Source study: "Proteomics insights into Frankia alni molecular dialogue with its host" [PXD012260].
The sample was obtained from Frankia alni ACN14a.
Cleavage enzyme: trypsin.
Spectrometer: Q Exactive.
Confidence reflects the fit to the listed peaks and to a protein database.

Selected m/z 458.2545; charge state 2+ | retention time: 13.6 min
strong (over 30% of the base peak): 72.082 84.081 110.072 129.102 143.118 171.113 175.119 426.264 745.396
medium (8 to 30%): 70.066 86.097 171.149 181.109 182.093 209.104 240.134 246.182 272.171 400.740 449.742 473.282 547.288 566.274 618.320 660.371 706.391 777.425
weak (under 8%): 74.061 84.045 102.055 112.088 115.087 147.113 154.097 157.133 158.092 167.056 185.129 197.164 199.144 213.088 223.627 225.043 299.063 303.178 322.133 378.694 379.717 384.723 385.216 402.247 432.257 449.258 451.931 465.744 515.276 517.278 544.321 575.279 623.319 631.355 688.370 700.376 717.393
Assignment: AVGGSAAVGAR
Match confidence: 99%
Precursor mass error: +1.2 ppm
Cleavages seen: 8 of 10
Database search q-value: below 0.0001
Neutral mass: 914.494 Da
Residues the ladder does not order: A1-V2, G9-A10
What each peak is:
mz,ion
72.082,imm(V)
112.088,imm(R-NH3)
143.118,a2
158.092,y1-NH3
171.113,b2
175.119,y1
303.178,y3
385.216,y4-NH3
402.247,y4
449.742,precursor-NH3++
473.282,y5
544.321,y6
631.355,y7
688.370,y8
745.396,y9